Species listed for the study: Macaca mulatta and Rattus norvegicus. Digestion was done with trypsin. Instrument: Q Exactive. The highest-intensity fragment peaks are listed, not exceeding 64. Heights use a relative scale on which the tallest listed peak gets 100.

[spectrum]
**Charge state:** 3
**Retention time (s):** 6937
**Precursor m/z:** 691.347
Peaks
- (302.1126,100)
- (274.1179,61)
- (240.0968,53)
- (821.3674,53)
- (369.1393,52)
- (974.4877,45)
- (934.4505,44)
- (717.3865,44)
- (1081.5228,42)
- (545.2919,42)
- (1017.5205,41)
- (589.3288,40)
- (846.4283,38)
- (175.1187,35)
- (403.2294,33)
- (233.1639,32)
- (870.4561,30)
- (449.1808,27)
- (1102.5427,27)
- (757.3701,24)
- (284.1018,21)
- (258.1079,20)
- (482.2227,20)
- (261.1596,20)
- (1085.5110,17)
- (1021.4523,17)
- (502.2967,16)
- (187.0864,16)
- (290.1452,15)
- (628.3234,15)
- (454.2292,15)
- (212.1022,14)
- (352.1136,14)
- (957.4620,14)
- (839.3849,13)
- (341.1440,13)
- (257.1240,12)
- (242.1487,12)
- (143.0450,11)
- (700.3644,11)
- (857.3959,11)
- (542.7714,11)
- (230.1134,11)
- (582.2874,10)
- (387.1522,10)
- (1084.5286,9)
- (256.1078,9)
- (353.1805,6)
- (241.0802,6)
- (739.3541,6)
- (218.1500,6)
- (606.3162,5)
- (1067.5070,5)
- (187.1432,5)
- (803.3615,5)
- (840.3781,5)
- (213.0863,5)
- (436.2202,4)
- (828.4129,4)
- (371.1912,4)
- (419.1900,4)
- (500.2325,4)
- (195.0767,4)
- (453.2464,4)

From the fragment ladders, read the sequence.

A precursor at m/z 691.347 with charge 3+ means a neutral mass of 2071.019 Da.

Start at 19.018 (water plus a proton) and follow the y series from the C-terminus:
y1 175.1187: +156.1009 = R
y2 290.1452: +115.0265 = D
y3 403.2294: +113.0842 = L/I
y4 502.2967: +99.0673 = V
y5 589.3288: +87.0321 = S
y6 717.3865: +128.0577 = Q
y7 846.4283: +129.0418 = E
y8 974.4877: +128.0594 = Q
y9 1102.5427: +128.0550 = Q
The gap from the last y ion to the whole peptide (MH+) is 969.48, which corresponds to a gap, not read here

From the N-terminus, the b series, with one proton (1.007) as its origin:
b2 258.1079: +257.1006 = tentatively A + W, or C(+57.02) + P, or E + Q, order unknown
b3 387.1522: +129.0443 = E
b4 500.2325: +113.0803 = L/I
b? 857.3959: +357.1634 = a gap, not read here

From b 857.3959, y 1102.5427 and the neutral mass: 113.10 = L/I

Sequence with mass gaps: (257.1006 Da)EL(357.1634 Da)LQQEQSVLDR. L = Leu or Ile.

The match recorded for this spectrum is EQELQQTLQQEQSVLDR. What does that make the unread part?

EQ accounts for the 257.1006 gap (calc. 257.101).
QQT accounts for the 357.1634 gap (calc. 357.165).
Its calculated mass is 2071.018 Da, and the precursor gives 2071.019.

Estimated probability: 99%
Fragment ions: [(240.0968, "b2-18"), (369.1393, "b3-18"), (974.4877, "y8"), (717.3865, "y6"), (1081.5228, "b9-17"), (589.3288, "y5"), (846.4283, "y7"), (175.1187, "y1"), (403.2294, "y3"), (1102.5427, "y9"), (258.1079, "b2"), (482.2227, "b4-18"), (1085.5110, "y9-17"), (502.2967, "y4"), (290.1452, "y2"), (957.4620, "y8-17"), (839.3849, "b7-18"), (257.1240, "int. QQ"), (242.1487, "int. LQ"), (700.3644, "y6-17"), (857.3959, "b7"), (542.7714, "y9-18^2+"), (230.1134, "a2"), (387.1522, "b3"), (1084.5286, "y9-18"), (353.1805, "int. QEL-18"), (241.0802, "b2-17"), (840.3781, "b7-17"), (828.4129, "y7-18"), (371.1912, "int. QEL"), (500.2325, "b4")]
Looks chimeric with: DWFIEM(ox)PTEAK (2+, m/z 691.82): y2 218.1500, b2 302.1126, b3 449.1808, y5 545.2919, y7 821.3674, y8 934.4505